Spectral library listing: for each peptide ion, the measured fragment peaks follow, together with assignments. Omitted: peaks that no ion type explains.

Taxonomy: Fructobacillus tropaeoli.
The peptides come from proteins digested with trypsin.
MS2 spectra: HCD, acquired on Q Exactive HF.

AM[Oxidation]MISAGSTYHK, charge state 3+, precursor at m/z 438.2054
60.045 (18) [immonium S]
74.061 (17) [y1++]
84.081 (23) [immonium K-NH3]
86.097 (100) [immonium L/I]
104.053 (20) [immonium M]
110.072 (34) [immonium H]
129.102 (19) [y1-H2O]
130.087 (11) [y1-NH3]
136.075 (12) [immonium Y]
147.113 (14) [y1]
155.082 (13) [b2-CH4SO]
219.079 (19) [b2]
266.160 (11) [y2-H2O]
284.172 (20) [y2]
350.121 (9) [b3]
392.164 (5) [internal-M[Oxidation]MI]
447.233 (7) [y3]
463.198 (4) [b4]
548.281 (6) [y4]
692.332 (6) [y6]
850.398 (4) [y8]
Assignment confidence: high
Could also be: AMM[Oxidation]ISAGSTYHK, very low